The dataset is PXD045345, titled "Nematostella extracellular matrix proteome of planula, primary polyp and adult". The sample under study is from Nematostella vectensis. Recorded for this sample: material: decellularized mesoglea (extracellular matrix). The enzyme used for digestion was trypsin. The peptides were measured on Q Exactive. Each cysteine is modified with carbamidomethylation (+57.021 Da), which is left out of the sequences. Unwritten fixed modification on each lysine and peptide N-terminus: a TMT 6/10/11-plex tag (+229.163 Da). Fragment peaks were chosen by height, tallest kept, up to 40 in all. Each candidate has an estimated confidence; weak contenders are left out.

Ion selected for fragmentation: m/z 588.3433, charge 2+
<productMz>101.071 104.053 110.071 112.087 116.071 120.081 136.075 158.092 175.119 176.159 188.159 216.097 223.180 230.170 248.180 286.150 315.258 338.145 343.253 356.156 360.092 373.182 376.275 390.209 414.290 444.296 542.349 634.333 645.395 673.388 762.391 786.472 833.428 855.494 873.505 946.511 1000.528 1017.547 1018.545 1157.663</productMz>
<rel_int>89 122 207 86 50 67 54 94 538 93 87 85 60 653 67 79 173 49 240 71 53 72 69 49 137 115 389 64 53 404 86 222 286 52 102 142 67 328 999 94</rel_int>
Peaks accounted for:
101.071 imm(Q)
104.053 imm(M)
112.087 imm(R-NH3)
158.092 y_1-NH3
175.119 y_1
216.097 int. SQ
230.170 cleaved tag
286.150 y_2-NH3
315.258 a_1
343.253 b_1
373.182 y_3-NH3
390.209 y_3
414.290 b_2
542.349 b_3
634.333 y_5
645.395 a_4
673.388 b_4
762.391 y_6
786.472 b_5
833.428 y_7
855.494 b_6-H2O
873.505 b_6
Leading candidate: LAQMLSQR, confident, 99%
Modified residues: only the fixed ones
Share of listed intensity explained: 60%
Cleavages seen: 7 of 7
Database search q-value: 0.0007
Protein match: dCMP deaminase (NEMVEDRAFT_v1g198805, A7RLD8)
Protein positions: 293-300
Neutral mass: 1174.672 Da
Residues whose order the peaks leave open: none